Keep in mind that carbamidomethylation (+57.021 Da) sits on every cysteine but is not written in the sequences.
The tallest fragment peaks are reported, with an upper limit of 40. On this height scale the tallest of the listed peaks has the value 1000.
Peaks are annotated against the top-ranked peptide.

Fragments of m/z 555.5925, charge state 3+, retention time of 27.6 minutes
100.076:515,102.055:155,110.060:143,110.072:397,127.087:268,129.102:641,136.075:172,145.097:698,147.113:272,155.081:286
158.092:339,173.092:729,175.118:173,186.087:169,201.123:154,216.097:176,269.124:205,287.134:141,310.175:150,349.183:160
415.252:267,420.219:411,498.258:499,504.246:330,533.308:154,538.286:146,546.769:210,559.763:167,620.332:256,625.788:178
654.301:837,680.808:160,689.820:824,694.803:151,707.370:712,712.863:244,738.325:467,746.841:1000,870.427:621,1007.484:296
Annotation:
imm(E) 102.055
imm(H) 110.072
imm(Y) 136.075
a2 145.097
b2-H2O 155.081
y1-NH3 158.092
b2 173.092
y1 175.118
internal NA 186.087
internal SI 201.123
internal TN 216.097
b3-H2O 269.124
b3 287.134
y3 349.183
y4 420.219
y9(2+) 504.246
y5 533.308
y10-H2O(2+) 559.763
y6 620.332
y11(2+) 625.788
y12(2+) 654.301
y13-H2O(2+) 680.808
y13(2+) 689.820
y7 707.370
y14-NH3(2+) 738.325
y14(2+) 746.841
y8 870.427
y9 1007.484
Ranking:
1. ATNAGNEHYSSIASSR [0.99]
Modified residues: none
Theoretical neutral mass: 1663.7550 Da
Precursor error: +0.4 ppm
Intensity explained: 75%
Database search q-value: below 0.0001
From protein: Equilibrative nucleoside transporter (AXG93_4324s1120, A0A176W2B0)
Location: 404-419
Protein's organism: Marchantia polymorpha
Neutral mass: 1663.756 Da

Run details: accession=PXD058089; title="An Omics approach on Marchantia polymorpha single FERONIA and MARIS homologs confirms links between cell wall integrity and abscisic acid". Sample origin: Marchantia polymorpha. The study compares Marchantia polymorpha knock-down mutants of the FERONIA homolog (Mpfer-1) and the MARIS homolog (Mpmri-1) with wild-type Tak-1 and Tak-2 by transcriptomics and proteomics. It asks how these cell wall integrity components regulate defense and abscisic acid responses. Recorded for this sample: run type: fraction series; material: thallus with rhizoids; pooled conditions: Tak-1, Tak-2, Mpfer-1, Mpmri-1; extract: strong cation exchange fractionation; fraction: SCX fraction 8. Protease: trypsin. Fragment spectra were generated by HCD and measured on Q Exactive Plus.